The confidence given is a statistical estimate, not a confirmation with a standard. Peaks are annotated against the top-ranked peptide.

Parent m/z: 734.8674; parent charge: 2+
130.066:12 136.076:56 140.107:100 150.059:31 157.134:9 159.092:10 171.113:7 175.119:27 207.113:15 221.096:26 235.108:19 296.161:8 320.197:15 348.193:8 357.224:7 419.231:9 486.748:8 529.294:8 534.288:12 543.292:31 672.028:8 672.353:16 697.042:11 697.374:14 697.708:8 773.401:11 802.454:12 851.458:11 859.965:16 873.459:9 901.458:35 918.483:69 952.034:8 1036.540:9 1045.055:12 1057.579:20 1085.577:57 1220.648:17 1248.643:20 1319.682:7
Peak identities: 150.059 [y1]; 221.096 [y2]; 357.224 [b3]; 672.353 [b5]; 773.401 [b6]; 901.458 [b7]; 1085.577 [b8]; 543.292 [b8(2+)]; 1248.643 [b9]; 1319.682 [b10]; 534.288 [b8-H2O(2+)]; 873.459 [a7]; 1057.579 [a8]; 1220.648 [a9]; 207.113 [internal YA-CO]; 235.108 [internal YA]; 320.197 [internal K(prop)Y-CO]; 348.193 [internal K(prop)Y]; 419.231 [internal K(prop)YA]; 136.076 [Imm-Y]; 159.092 [Imm-W]
Possible identities:
#1 ISREWTQK(prop)YAM (fairly high, 90%)
Chemical formula: C66H101N17O19S
Monoisotopic mass: 1467.7180 Da
Mass error: +1.5 ppm
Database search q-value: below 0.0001
From protein: Ubiquitin-conjugating enzyme E2 D3 (UBE2D3, P61077)
Protein's organism: Homo sapiens
Measured neutral mass: 1467.720 Da
Stretches of unproven order: I1-R3, E4-W5

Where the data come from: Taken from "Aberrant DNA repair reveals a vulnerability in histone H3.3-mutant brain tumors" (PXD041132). The material is from Homo sapiens. Sample details: strain: U2OS; material: cells (histone gel bands from total extract). The proteins were cleaved with trypsin. Instrument = Q Exactive HF; fragmentation = HCD.